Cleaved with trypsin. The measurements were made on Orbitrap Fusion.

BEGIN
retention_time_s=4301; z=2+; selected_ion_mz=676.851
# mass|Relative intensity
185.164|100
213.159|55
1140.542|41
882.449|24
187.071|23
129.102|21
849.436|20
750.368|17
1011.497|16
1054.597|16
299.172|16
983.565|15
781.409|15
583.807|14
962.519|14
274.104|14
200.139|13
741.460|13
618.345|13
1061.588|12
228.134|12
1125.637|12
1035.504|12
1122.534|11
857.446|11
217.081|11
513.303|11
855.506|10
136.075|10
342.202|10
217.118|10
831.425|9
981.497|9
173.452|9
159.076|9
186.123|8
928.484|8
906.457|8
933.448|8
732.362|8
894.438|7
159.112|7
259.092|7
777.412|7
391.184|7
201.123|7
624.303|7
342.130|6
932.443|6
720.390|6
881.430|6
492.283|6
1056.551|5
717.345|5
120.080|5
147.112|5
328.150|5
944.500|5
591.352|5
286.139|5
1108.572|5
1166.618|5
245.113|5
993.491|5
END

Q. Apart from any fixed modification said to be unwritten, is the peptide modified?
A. No, nothing to report.

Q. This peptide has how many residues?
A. Residues: 12.

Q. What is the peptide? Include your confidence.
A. IVEETYKVVGES
Chance of being right: 99%
Also possible: none close

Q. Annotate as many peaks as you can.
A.
| m/z | ion |
|---|---|
| 136.08 | imm Y |
| 159.08 | GE-CO internal |
| 185.16 | a2 |
| 187.07 | GE internal |
| 213.16 | b2 |
| 217.08 | y2-H2O |
| 259.09 | EE internal |
| 274.10 | y3-H2O |
| 286.14 | VGE internal |
| 342.20 | b3 |
| 391.18 | y4 |
| 492.28 | TYKV internal |
| 618.35 | y6 |
| 717.35 | b6-H2O |
| 781.41 | y7 |
| 882.45 | y8 |
| 944.50 | b8-H2O |
| 962.52 | b8 |
| 993.49 | y9-H2O |
| 1011.50 | y9 |
| 1061.59 | b9 |
| 1122.53 | y10-H2O |
| 1140.54 | y10 |

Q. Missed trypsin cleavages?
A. The number of missed sites is 1: after K7.